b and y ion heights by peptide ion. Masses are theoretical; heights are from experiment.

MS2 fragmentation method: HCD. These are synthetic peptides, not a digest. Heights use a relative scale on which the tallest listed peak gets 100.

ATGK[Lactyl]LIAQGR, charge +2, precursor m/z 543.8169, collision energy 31
BEGIN PEAKS
173.092 (10) [b2]
175.119 (51) [y1]
230.114 (1) [b3]
232.140 (7) [y2]
272.664 (1) [y5++]
329.206 (1) [y6++]
360.199 (16) [y3]
429.264 (2) [y7++]
431.236 (39) [y4]
457.775 (1) [y8++]
543.314 (77) [b5]
544.320 (100) [y5]
656.398 (1) [b6]
657.404 (42) [y6]
727.435 (1) [b7]
855.493 (1) [b8]
857.520 (5) [y7]
912.515 (1) [b9]
914.542 (18) [y8]
1015.589 (1) [y9]
END PEAKS

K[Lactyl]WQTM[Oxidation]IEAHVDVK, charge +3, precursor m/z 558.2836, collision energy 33
BEGIN PEAKS
147.113 (50) [y1]
246.181 (100) [y2]
299.171 (6) [y5++]
334.690 (4) [y6++]
361.208 (17) [y3]
382.176 (3) [b5++]
387.203 (43) [b2]
399.211 (3) [y7++]
460.277 (16) [y4]
515.261 (16) [b3]
529.271 (3) [y9++]
579.795 (9) [y10++]
597.336 (19) [y5]
607.287 (3) [b9++]
616.309 (13) [b4]
643.824 (4) [y11++]
668.373 (28) [y6]
714.335 (7) [b11++]
736.864 (6) [y12++]
763.344 (10) [b5]
797.415 (33) [y7]
910.499 (22) [y8]
1057.535 (7) [y9]
1158.582 (8) [y10]
END PEAKS

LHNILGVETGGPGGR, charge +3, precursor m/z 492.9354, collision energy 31
BEGIN PEAKS
175.119 (30) [y1]
193.611 (44) [y4++]
222.122 (13) [y5++]
232.140 (16) [y2]
251.150 (27) [b2]
289.162 (24) [y3]
301.156 (32) [y7++]
324.695 (2) [b6++]
365.193 (31) [b3]
386.215 (57) [y4]
443.236 (80) [y5]
443.723 (8) [y10++]
478.277 (23) [b4]
489.274 (2) [b9++]
500.258 (99) [y6]
500.265 (99) [y11++]
546.296 (8) [b11++]
591.361 (11) [b5]
601.305 (100) [y7]
623.333 (2) [b13++]
648.383 (53) [b6]
730.348 (42) [y8]
747.451 (37) [b7]
829.416 (2) [y9]
876.494 (9) [b8]
886.438 (7) [y10]
999.522 (1) [y11]
1034.563 (2) [b10]
END PEAKS

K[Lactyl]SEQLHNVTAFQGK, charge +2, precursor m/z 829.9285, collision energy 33
BEGIN PEAKS
147.113 (20) [y1]
204.134 (100) [y2]
288.155 (37) [b2]
332.193 (48) [y3]
417.198 (24) [b3]
479.261 (48) [y4]
545.257 (34) [b4]
651.346 (46) [y6]
686.354 (22) [y12++]
750.414 (26) [y7]
795.400 (37) [b6]
864.457 (53) [y8]
909.442 (38) [b7]
1001.516 (88) [y9]
1008.511 (69) [b8]
1109.559 (27) [b9]
1114.600 (31) [y10]
1180.596 (31) [b10]
1327.664 (33) [b11]
END PEAKS

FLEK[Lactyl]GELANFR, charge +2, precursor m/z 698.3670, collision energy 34
BEGIN PEAKS
175.119 (100) [y1]
261.160 (29) [b2]
322.187 (5) [y2]
390.202 (6) [b3]
507.267 (19) [y4]
590.318 (8) [b4]
611.311 (15) [b10++]
620.352 (18) [y5]
749.394 (5) [y6]
806.416 (69) [y7]
1006.532 (35) [y8]
1135.574 (40) [y9]
END PEAKS

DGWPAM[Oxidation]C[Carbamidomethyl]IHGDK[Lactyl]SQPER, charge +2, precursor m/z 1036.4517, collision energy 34
BEGIN PEAKS
175.119 (29) [y1]
304.162 (17) [y2]
359.135 (14) [b3]
401.214 (39) [y3]
529.273 (8) [y4]
616.305 (13) [y5]
816.421 (33) [y6]
988.469 (70) [y8]
1125.528 (100) [y9]
1238.612 (29) [y10]
END PEAKS

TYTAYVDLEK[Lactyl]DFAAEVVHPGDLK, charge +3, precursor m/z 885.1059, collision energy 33
BEGIN PEAKS
147.113 (11) [y1]
260.197 (25) [y2]
265.118 (54) [b2]
366.166 (19) [b3]
375.224 (5) [y3]
432.245 (7) [y4]
437.203 (8) [b4]
529.298 (100) [y5]
600.266 (4) [b5]
666.357 (38) [y6]
765.425 (18) [y7]
799.415 (6) [y14++]
864.494 (16) [y8]
920.478 (6) [y16++]
977.991 (5) [y17++]
993.536 (23) [y9]
1027.526 (8) [y18++]
1064.573 (43) [y10]
1109.057 (4) [y19++]
1135.611 (35) [y11]
1195.100 (5) [y21++]
1282.679 (19) [y12]
1397.706 (27) [y13]
1597.822 (15) [y14]
1726.865 (6) [y15]
1954.976 (4) [y17]
END PEAKS

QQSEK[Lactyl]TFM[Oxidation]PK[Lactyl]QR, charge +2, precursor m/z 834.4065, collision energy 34
BEGIN PEAKS
175.119 (38) [y1]
257.124 (18) [b2]
303.178 (15) [y2]
600.346 (100) [y4]
747.382 (22) [y5]
894.450 (14) [y6]
995.498 (22) [y7]
1411.689 (6) [y10]
END PEAKS

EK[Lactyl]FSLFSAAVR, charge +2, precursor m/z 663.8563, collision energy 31
BEGIN PEAKS
175.119 (100) [y1]
274.187 (5) [y2]
330.166 (25) [b2]
339.179 (2) [b5++]
345.224 (2) [y3]
416.262 (4) [y4]
456.229 (2) [b7++]
477.234 (8) [b3]
499.277 (5) [y9++]
503.294 (22) [y5]
564.266 (3) [b4]
599.335 (5) [y10++]
650.362 (40) [y6]
763.446 (20) [y7]
850.478 (38) [y8]
997.547 (57) [y9]
1053.525 (1) [b9]
END PEAKS

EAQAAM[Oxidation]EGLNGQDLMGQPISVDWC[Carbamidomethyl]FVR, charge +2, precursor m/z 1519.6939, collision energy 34
BEGIN PEAKS
175.119 (100) [y1]
329.146 (29) [b3]
421.256 (48) [y3]
471.220 (27) [b5]
END PEAKS

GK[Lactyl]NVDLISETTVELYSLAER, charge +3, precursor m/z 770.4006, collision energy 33
BEGIN PEAKS
175.119 (78) [y1]
258.145 (47) [b2]
304.162 (11) [y2]
372.188 (26) [b3]
375.199 (27) [y3]
471.256 (13) [b4]
488.283 (20) [y4]
575.315 (47) [y5]
699.367 (28) [b6]
738.378 (99) [y6]
812.451 (32) [b7]
851.462 (56) [y7]
980.505 (100) [y8]
1079.573 (32) [y9]
1180.621 (23) [y10]
1281.668 (14) [y11]
1497.743 (15) [y13]
END PEAKS

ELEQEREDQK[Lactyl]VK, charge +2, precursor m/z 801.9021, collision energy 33
BEGIN PEAKS
147.113 (86) [y1]
243.134 (25) [b2]
246.181 (69) [y2]
446.297 (30) [y3]
574.356 (38) [y4]
616.318 (19) [y9++]
679.315 (35) [b10++]
680.839 (22) [y10++]
737.381 (31) [y11++]
785.379 (10) [b6]
818.425 (11) [y6]
914.421 (9) [b7]
974.527 (14) [y7]
1029.448 (100) [b8]
1103.569 (15) [y8]
1157.507 (96) [b9]
1231.628 (9) [y9]
1357.623 (76) [b10]
1360.670 (16) [y10]
1456.691 (61) [b11]
END PEAKS

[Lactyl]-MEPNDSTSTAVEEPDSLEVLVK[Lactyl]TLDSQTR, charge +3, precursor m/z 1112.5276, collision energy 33
BEGIN PEAKS
175.119 (100) [y1]
276.167 (18) [y2]
491.257 (68) [y4]
606.284 (52) [y5]
719.368 (55) [y6]
820.416 (82) [y7]
1020.532 (91) [y8]
1119.600 (77) [y9]
1232.684 (65) [y10]
1331.753 (33) [y11]
END PEAKS

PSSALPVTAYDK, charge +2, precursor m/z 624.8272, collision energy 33
BEGIN PEAKS
147.113 (13) [y1]
185.092 (19) [b2]
262.140 (7) [y2]
272.124 (13) [b3]
343.161 (38) [b4]
397.208 (6) [y7++]
425.203 (11) [y3]
453.750 (1) [y8++]
456.245 (11) [b5]
496.240 (11) [y4]
597.288 (20) [y5]
652.366 (1) [b7]
696.356 (4) [y6]
793.409 (100) [y7]
906.493 (16) [y8]
977.530 (10) [y9]
987.515 (1) [b10]
1064.562 (25) [y10]
1151.594 (32) [y11]
END PEAKS